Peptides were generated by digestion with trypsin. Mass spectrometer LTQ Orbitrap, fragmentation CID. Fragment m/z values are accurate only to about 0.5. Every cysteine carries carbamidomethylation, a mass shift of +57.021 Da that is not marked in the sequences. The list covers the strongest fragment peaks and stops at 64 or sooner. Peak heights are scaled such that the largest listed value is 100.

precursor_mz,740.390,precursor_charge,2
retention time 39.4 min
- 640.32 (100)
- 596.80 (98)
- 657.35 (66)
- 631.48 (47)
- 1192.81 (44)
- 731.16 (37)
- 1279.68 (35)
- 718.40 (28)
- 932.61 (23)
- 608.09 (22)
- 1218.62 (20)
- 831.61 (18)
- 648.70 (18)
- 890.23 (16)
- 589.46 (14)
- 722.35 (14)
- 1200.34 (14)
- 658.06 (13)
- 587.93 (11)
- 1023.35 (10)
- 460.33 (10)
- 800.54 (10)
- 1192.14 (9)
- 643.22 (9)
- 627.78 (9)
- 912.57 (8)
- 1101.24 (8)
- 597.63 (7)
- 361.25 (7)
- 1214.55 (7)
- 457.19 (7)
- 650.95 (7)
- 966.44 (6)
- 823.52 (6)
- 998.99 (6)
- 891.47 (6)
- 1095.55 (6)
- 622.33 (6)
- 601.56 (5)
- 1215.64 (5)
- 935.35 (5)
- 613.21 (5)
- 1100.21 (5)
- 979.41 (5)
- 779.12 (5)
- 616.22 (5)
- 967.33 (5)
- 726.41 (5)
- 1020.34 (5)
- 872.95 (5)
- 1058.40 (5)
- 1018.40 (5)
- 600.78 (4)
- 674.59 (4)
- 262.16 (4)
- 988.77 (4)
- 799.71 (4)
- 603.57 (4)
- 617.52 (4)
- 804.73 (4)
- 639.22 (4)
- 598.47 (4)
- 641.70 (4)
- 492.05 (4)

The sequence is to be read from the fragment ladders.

Precursor neutral mass is 1478.765 Da (m/z 740.390, charge state 2+).

Stepping through the y ions from the C-terminus, beginning from water plus a proton (19.018):
y2 262.16: +243.14 = tentatively D + K/Q, or E + N, or G + W, or R + S, order unknown
y3 361.25: +99.09 = V
y4 460.33: +99.08 = V
y5 589.46: +129.13 = E
y6 718.40: +128.94 = E
y7 831.61: +113.21 = L/I
y8 932.61: +101.00 = T
y9 1095.55: +162.94 = Y
y10 1192.81: +97.26 = P
y11 1279.68: +86.87 = S
MH+ - last y ion: 200.09 = tentatively A + E, or L/I + S, or T + V, order unknown

The b ions, taken from the N-terminus, build up from a proton (1.007):
b? 1020.34: +1019.33 = residues left unassigned
b? 1218.62: +198.28 = tentatively P + T, or V + V, order unknown
End of the b ladder to MH+ - H2O: 243.14 = tentatively D + K/Q, or E + N, or G + W, or R + S, order unknown

What the steps support is <200.09>SPYTLEEVV<243.14>; they leave the rest open. Leu and Ile weigh the same, so both are written L.

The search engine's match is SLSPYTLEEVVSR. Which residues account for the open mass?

The gap of 200.09 is SL, calculated 200.116.
The gap of 243.14 is SR, calculated 243.133.
Peptide mass: 1478.762 Da (calculated).

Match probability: 99%
Assignments: y2 +SR = 262.16 | y3 +V = 361.25 | y4 +V = 460.33 | y5 +E = 589.46 | y6 +E = 718.40 | y7 +L = 831.61 | y8 +T = 932.61 | y9 +Y = 1095.55 | y10 +P = 1192.81 | y10²⁺ = 596.80 | y11 +S = 1279.68 | y11²⁺ = 640.32 | b9 = 1020.34 | b11 +VV = 1218.62 | y10-H2O²⁺ = 587.93 | b6-H2O or y11-H2O²⁺ = 631.48 | p-H2O²⁺ = 731.16